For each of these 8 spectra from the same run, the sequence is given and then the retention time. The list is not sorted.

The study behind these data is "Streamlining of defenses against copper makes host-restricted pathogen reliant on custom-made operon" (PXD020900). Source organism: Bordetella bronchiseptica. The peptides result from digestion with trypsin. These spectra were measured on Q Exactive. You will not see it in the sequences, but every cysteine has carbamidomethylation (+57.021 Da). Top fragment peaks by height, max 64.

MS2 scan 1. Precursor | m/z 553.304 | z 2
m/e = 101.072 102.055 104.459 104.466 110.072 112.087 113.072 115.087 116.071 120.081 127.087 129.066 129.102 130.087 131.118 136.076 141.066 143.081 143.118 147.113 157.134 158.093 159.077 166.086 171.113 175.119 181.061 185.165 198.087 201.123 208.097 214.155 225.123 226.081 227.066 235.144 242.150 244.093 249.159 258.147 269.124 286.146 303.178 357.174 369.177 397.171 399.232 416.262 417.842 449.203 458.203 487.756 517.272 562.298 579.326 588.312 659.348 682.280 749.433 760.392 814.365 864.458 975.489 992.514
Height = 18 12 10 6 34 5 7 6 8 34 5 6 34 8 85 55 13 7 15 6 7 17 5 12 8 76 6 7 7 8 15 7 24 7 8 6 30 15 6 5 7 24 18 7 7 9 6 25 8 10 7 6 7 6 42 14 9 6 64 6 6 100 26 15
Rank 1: LQN(deam)GLYIQR
Posterior probability: 99%
What each peak is: 175.119 (y1) | 303.178 (y2) | 416.262 (y3) | 579.326 (y4) | 749.433 (y6) | 864.458 (y7) | 992.514 (y8) | 242.150 (b2) | 357.174 (b3) | 158.093 (y1-NH3) | 399.232 (y3-NH3) | 562.298 (y4-NH3) | 975.489 (y8-NH3) | 225.123 (b2-NH3) | 397.171 (b4-NH3) | 214.155 (a2) | 143.118 (internal GL-CO) | 171.113 (internal GL) | 244.093 (internal QN(deam)) | 449.203 (internal N(deam)GLY) | 101.072 (imm(Q)) | 112.087 (imm(R-NH3)) | 136.076 (imm(Y))
Recorded at 105.9 min

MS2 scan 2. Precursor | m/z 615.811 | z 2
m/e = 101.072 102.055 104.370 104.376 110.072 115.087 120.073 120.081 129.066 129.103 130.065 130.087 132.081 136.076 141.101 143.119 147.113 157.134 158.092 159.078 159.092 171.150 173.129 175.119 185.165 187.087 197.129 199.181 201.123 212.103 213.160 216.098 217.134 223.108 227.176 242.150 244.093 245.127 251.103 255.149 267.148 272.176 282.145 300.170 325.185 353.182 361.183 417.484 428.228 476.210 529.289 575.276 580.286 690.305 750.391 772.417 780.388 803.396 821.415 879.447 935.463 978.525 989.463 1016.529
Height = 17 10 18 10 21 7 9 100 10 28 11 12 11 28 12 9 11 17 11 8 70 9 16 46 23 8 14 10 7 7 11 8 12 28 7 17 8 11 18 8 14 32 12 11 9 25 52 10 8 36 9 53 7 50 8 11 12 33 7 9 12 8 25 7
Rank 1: GAIWLDVN(deam)GER
Posterior probability: 99%
What each peak is: 175.119 (y1) | 361.183 (y3) | 476.210 (y4) | 575.276 (y5) | 690.305 (y6) | 803.396 (y7) | 989.463 (y8) | 129.066 (b2) | 242.150 (b3) | 428.228 (b4) | 158.092 (y1-NH3) | 101.072 (a2) | 102.055 (imm(E)) | 159.092 (imm(W))
Recorded at 163.9 min

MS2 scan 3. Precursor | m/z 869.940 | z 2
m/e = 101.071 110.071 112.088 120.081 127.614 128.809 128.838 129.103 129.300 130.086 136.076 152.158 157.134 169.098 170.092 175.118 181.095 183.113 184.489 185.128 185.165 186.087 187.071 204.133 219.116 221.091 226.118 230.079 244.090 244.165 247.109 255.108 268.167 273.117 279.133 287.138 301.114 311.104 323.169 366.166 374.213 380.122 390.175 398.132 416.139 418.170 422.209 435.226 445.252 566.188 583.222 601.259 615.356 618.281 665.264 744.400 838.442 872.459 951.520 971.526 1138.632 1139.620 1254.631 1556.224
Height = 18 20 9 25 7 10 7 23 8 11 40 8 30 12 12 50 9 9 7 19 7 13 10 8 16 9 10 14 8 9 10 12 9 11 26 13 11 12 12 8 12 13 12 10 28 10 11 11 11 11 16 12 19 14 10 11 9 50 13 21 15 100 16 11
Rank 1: ALGGDADPAVQQ(deam)GLAAQR
Posterior probability: 95%
What each peak is: 175.118 (y1) | 374.213 (y3) | 445.252 (y4) | 615.356 (y6) | 744.400 (y7) | 872.459 (y8) | 971.526 (y9) | 1139.620 (y11) | 1254.631 (y12) | 185.128 (b2) | 157.134 (a2) | 230.079 (internal GGD) | 244.090 (internal GDA) | 268.167 (internal PAV) | 301.114 (internal GGDA) | 101.071 (imm(Q)) | 112.088 (imm(R-NH3))
Recorded at 126.7 min

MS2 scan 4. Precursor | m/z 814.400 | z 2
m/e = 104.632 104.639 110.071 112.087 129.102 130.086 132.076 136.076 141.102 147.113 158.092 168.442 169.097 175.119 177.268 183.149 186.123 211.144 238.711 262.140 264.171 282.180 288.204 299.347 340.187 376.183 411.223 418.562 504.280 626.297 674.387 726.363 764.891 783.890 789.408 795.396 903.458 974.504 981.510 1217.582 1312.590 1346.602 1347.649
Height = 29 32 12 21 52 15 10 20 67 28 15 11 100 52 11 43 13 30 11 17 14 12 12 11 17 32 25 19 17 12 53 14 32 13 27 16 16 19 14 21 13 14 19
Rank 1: APIENEANN(deam)GLKNDK
Posterior probability: 99%
What each peak is: 147.113 (y1) | 262.140 (y2) | 376.183 (y3) | 504.280 (y4) | 674.387 (y6) | 789.408 (y7) | 903.458 (y8) | 974.504 (y9) | 1217.582 (y11) | 1346.602 (y12) | 169.097 (b2) | 282.180 (b3) | 411.223 (b4) | 129.102 (y1-H2O) | 130.086 (y1-NH3) | 264.171 (b3-H2O) | 141.102 (a2) | 183.149 (internal PI-CO) | 211.144 (internal PI) | 340.187 (internal PIE)
Recorded at 58.0 min

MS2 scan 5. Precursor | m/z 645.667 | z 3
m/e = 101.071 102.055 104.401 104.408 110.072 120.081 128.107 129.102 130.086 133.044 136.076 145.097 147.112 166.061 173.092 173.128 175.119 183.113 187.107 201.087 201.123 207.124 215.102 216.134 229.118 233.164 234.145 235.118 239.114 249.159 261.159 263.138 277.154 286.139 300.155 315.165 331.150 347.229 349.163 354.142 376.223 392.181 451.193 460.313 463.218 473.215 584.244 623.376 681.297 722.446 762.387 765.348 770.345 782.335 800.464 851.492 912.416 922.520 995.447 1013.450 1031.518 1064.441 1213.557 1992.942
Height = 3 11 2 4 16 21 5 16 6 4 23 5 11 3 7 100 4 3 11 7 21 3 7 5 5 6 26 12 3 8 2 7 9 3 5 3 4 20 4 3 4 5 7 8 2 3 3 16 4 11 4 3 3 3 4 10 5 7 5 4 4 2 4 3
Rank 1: SINPHTDFTAEVYILSK
Posterior probability: 99%
What each peak is: 147.112 (y1) | 234.145 (y2) | 347.229 (y3) | 460.313 (y4) | 623.376 (y5) | 722.446 (y6) | 851.492 (y7) | 922.520 (y8) | 762.387 (y13²⁺) | 201.123 (b2) | 315.165 (b3) | 765.348 (b7) | 912.416 (b8) | 1013.450 (b9) | 1213.557 (b11) | 129.102 (y1-H2O) | 130.086 (y1-NH3) | 216.134 (y2-H2O) | 183.113 (b2-H2O) | 995.447 (b9-H2O) | 173.128 (a2) | 145.097 (internal TA-CO) | 173.092 (internal TA) | 201.087 (internal AE) | 207.124 (internal PH-CO) | 229.118 (internal EV) | 235.118 (internal PH) | 239.114 (internal HT) | 249.159 (internal YI-CO) | 263.138 (internal VY) | 277.154 (internal YI) | 300.155 (internal AEV) | 349.163 (internal NPH) | 354.142 (internal HTD) | 376.223 (internal VYI) | 392.181 (internal EVY) | 451.193 (internal PHTD) | 463.218 (internal AEVY) | 102.055 (imm(E)) | 110.072 (imm(H)) | 120.081 (imm(F)) | 136.076 (imm(Y))
Recorded at 182.0 min

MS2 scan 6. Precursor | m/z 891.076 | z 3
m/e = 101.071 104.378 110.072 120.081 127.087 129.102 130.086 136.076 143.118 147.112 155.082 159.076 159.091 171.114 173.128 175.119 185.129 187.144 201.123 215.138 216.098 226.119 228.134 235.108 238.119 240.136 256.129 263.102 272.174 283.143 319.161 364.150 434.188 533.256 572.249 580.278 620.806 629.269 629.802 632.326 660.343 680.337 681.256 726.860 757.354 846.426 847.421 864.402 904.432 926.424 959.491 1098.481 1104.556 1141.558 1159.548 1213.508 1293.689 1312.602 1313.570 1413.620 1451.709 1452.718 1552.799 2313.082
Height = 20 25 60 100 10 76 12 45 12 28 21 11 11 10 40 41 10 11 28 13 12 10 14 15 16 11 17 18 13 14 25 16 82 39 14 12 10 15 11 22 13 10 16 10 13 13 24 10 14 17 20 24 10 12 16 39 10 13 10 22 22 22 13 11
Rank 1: FDTAHGKFPGTVTVDGDYMVVN(deam)GDK
Posterior probability: 90%
What each peak is: 147.112 (y1) | 319.161 (y3) | 434.188 (y4) | 533.256 (y5) | 632.326 (y6) | 926.424 (y8) | 1098.481 (y10) | 1213.508 (y11) | 1413.620 (y13) | 263.102 (b2) | 364.150 (b3) | 572.249 (b5) | 629.269 (b6) | 757.354 (b7) | 904.432 (b8) | 1159.548 (b11) | 580.278 (b11²⁺) | 680.337 (b13²⁺) | 129.102 (y1-H2O) | 130.086 (y1-NH3) | 1141.558 (b11-H2O) | 620.806 (b12-H2O²⁺) | 864.402 (b17-H2O²⁺) | 235.108 (a2) | 127.087 (internal PG-CO) | 155.082 (internal PG) | 159.076 (internal GT) | 173.128 (internal TV-CO) | 201.123 (internal TV) | 238.119 (internal PGT-H2O) | 256.129 (internal PGT) | 110.072 (imm(H)) | 120.081 (imm(F)) | 136.076 (imm(Y))
Recorded at 167.3 min

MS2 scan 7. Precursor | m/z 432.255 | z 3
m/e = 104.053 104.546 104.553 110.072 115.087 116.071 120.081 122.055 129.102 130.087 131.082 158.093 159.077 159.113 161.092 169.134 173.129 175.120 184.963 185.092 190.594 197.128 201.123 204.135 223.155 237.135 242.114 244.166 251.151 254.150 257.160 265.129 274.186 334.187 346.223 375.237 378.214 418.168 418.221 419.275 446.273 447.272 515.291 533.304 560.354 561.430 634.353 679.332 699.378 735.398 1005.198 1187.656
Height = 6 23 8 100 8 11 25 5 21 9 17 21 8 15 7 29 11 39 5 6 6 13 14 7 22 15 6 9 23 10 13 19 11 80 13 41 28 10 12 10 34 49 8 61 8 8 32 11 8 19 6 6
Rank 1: PVHILTTSATVR
Posterior probability: 99%
What each peak is: 175.120 (y1) | 274.186 (y2) | 375.237 (y3) | 446.273 (y4) | 533.304 (y5) | 634.353 (y6) | 735.398 (y7) | 197.128 (b2) | 334.187 (b3) | 447.272 (b4) | 560.354 (b5) | 158.093 (y1-NH3) | 257.160 (y2-NH3) | 515.291 (y5-H2O) | 169.134 (a2) | 419.275 (a4) | 131.082 (internal SA-CO) | 159.077 (internal SA) | 173.129 (internal TV-CO) | 201.123 (internal TV) | 223.155 (internal HI-CO) | 237.135 (internal VH) | 251.151 (internal HI) | 110.072 (imm(H))
Recorded at 83.0 min

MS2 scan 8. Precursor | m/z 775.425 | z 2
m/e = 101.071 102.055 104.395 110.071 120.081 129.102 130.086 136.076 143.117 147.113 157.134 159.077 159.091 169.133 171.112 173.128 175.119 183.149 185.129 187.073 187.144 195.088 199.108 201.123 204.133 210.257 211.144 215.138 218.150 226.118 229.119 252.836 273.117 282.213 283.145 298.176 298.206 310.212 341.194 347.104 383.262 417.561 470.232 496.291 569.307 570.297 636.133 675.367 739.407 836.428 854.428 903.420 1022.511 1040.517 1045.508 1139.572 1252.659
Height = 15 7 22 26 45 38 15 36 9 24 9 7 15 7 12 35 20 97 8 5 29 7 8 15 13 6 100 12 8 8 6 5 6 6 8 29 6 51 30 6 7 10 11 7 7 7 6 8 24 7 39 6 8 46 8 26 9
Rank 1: SLPIVWN(deam)GIVEHGK
Posterior probability: 99%
What each peak is: 147.113 (y1) | 204.133 (y2) | 341.194 (y3) | 470.232 (y4) | 569.307 (y5) | 739.407 (y7) | 854.428 (y8) | 1040.517 (y9) | 1139.572 (y10) | 570.297 (y10²⁺) | 1252.659 (y11) | 675.367 (y12²⁺) | 201.123 (b2) | 298.176 (b3) | 129.102 (y1-H2O) | 130.086 (y1-NH3) | 836.428 (y8-H2O) | 1022.511 (y9-H2O) | 173.128 (a2) | 310.212 (internal PIV) | 496.291 (internal PIVW) | 102.055 (imm(E)) | 110.071 (imm(H)) | 159.091 (imm(W))
Recorded at 174.3 min